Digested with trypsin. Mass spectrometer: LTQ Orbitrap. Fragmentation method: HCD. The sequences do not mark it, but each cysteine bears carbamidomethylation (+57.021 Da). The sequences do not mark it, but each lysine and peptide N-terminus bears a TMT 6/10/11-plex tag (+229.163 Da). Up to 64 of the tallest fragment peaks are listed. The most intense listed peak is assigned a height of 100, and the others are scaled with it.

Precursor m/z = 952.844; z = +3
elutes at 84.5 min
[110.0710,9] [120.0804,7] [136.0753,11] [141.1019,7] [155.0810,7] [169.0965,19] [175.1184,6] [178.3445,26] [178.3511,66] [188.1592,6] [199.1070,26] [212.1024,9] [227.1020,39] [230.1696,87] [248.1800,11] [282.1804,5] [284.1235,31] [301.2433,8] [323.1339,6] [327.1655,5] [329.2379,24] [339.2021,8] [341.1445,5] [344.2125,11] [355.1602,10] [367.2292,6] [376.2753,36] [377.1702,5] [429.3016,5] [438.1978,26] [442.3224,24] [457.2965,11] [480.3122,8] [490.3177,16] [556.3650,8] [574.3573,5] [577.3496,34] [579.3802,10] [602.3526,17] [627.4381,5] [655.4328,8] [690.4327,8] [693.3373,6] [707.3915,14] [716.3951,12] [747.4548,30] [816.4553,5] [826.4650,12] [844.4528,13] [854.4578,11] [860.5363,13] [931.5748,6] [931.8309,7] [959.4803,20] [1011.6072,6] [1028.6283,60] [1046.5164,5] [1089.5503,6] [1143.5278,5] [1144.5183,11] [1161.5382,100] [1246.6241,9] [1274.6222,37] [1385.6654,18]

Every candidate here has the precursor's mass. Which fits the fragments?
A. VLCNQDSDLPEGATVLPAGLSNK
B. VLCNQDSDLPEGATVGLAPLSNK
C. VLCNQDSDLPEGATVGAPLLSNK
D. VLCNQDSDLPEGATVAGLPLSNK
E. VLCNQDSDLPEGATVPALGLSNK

Which one? E, VLCNQDSDLPEGATVPALGLSNK.

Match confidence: very strong, 99%
Identified fragments:
141.1019  PA-CO internal
169.0965  PA internal
199.1070  PE-CO internal
227.1020  PE internal
230.1696  cleaved tag
282.1804  PAL internal
284.1235  PEG internal
301.2433  a1
329.2379  b1
339.2021  PALG internal
355.1602  PEGA internal
376.2753  y1
442.3224  b2
490.3177  y2
574.3573  a3
577.3496  y3
602.3526  b3
690.4327  y4
716.3951  b4
747.4548  y5
816.4553  a5
844.4528  b5
860.5363  y6
931.5748  y7
959.4803  b6
1011.6072  y8-NH3
1028.6283  y8
1046.5164  b7
1143.5278  b8-H2O
1144.5183  b8-NH3
1161.5382  b8
1246.6241  a9
1274.6222  b9